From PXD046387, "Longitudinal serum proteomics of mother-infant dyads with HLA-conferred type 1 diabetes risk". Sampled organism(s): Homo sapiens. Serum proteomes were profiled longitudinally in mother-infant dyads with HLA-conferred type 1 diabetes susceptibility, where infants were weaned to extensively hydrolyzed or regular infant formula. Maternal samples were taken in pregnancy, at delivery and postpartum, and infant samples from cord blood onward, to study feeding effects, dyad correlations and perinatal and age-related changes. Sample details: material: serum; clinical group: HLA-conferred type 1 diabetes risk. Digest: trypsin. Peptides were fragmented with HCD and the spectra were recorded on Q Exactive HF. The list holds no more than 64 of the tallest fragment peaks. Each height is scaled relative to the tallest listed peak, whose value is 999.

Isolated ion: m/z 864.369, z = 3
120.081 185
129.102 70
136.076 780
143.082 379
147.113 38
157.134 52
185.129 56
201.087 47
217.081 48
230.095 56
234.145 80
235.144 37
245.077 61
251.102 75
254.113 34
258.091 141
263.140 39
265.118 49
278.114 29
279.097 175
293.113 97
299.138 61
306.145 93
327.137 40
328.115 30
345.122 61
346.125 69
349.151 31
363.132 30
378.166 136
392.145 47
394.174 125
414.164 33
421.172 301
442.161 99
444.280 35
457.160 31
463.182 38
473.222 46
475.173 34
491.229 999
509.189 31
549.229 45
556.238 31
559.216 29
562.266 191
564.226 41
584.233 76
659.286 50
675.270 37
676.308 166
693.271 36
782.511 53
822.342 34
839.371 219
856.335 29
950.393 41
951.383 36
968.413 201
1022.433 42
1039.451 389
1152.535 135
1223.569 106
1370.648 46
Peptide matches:
1. (carb)-VYDYYETDEFAIAEYNAPC(cam)SK: 85%
Matched intensity: 88%
Cleavages seen: 16 of 20
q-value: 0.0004
From protein: Alpha-2-macroglobulin (A2M, P01023)
Protein positions: 1449-1469
Neutral mass: 2590.085 Da
Order taken from the database: Y5-E9
Peak labels: y1 = 147.113; y2 = 234.145; y3 = 394.174; y4 = 491.229; y5 = 562.266; y6 = 676.308; y7 = 839.371; y8 = 968.413; y9 = 1039.451; y10 = 1152.535; y11 = 1223.569; y12 = 1370.648; b1 = 143.082; b2 = 306.145; b3 = 421.172; b4 = 584.233; y1-H2O = 129.102; y4-H2O = 473.222; y6-NH3 = 659.286; y7-NH3 = 822.342; y8-NH3 = 951.383; y9-NH3 = 1022.433; a4 = 556.238; internal-AI-CO = 157.134; internal-AI = 185.129; internal-AE = 201.087; internal-TD = 217.081; internal-PC(cam)-CO = 230.095; internal-DE = 245.077; internal-YD-CO = 251.102; internal-PC(cam) = 258.091; internal-YE-CO = 265.118; internal-YN = 278.114; internal-YD = 279.097; internal-YE = 293.113; internal-ETD-H2O = 328.115; internal-PC(cam)S = 345.122; internal-ETD = 346.125; internal-YNA = 349.151; internal-DEF = 392.145; internal-YDY = 442.161; internal-DEFA = 463.182; internal-YETD = 509.189; imm F = 120.081; imm Y = 136.076